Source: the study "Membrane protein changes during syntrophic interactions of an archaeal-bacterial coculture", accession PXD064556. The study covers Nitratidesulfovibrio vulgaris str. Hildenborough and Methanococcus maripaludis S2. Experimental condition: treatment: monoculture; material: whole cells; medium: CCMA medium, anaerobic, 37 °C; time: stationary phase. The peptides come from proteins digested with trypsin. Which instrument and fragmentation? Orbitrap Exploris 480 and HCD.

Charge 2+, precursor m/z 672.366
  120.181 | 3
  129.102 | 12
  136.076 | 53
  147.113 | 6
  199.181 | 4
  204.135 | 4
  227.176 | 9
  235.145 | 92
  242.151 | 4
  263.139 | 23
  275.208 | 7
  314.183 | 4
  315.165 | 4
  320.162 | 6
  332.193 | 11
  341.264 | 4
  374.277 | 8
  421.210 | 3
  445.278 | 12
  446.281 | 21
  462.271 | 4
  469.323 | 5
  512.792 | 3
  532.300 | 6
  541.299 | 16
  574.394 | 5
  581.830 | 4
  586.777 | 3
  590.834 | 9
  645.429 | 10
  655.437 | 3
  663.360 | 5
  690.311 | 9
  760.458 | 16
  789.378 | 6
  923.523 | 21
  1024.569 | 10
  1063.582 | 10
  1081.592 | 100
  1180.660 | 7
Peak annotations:
147.113  y(1) +K
275.208  y(2) +K
374.277  y(3) +V
574.394  y(5) +TV
645.429  y(6) +A
760.458  y(7) +D
923.523  y(8) +Y
1024.569  y(9) +T
512.792  y(9)++
1081.592  y(10) +G
541.299  y(10)++
1180.660  y(11) +V
590.834  y(11)++
263.139  b(2) +YV
320.162  b(3) +G
421.210  b(4) +T
129.102  y(1)-H2O
1063.582  y(10)-H2O
532.300  y(10)-H2O++
581.830  y(11)-H2O++
235.145  a(2)
663.360  parent-H2O++
136.076  imm Y
Interpretation: YVGTYDATVVKK (99%)
Elemental formula: C62H98N14O19; Theoretical neutral mass: 1342.7133 Da; Bond coverage: 10 of 11; Protein's organism: Methanococcus maripaludis; Residues the ladder does not order: T8-V9